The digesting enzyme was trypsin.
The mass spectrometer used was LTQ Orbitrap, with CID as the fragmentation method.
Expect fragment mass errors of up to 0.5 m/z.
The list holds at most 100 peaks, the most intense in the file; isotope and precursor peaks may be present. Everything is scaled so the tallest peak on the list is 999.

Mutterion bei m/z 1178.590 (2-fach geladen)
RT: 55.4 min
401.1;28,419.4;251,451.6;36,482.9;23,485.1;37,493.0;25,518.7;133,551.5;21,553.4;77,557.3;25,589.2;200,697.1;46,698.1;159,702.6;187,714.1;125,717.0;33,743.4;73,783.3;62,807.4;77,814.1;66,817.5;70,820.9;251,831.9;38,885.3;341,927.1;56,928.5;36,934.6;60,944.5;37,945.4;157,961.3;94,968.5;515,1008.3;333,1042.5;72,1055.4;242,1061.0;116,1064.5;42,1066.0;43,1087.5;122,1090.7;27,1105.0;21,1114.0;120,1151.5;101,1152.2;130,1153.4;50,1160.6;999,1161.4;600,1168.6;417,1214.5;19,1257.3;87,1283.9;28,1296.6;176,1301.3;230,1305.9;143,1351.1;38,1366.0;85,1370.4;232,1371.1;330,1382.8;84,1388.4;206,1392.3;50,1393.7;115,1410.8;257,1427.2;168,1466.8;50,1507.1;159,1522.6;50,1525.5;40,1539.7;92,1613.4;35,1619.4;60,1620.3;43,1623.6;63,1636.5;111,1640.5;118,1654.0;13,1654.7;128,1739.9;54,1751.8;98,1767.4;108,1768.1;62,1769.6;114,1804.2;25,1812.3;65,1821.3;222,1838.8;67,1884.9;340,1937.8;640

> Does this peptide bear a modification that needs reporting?
None.

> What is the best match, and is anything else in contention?
NIIMDETENQLSHEIAVMIR, very high

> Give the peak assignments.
{"401.1": "y3-18", "419.4": "y3", "589.2": "y5", "698.1": "b6-18", "702.6": "y6", "817.5": "b7", "820.9": "y14^2+", "885.3": "y15^2+", "928.5": "b8-18", "968.5": "y8", "1008.3": "y17^2+", "1042.5": "b9-18", "1055.4": "y9", "1151.5": "y10-17", "1168.6": "y10", "1296.6": "y11", "1370.4": "b12-18", "1388.4": "b12", "1393.7": "y12-17", "1410.8": "y12", "1522.6": "y13-17", "1525.5": "b13", "1539.7": "y13", "1623.6": "y14-17", "1636.5": "b14-18", "1654.7": "b14", "1751.8": "y15-18", "1838.8": "b16", "1884.9": "y16", "1937.8": "b17"}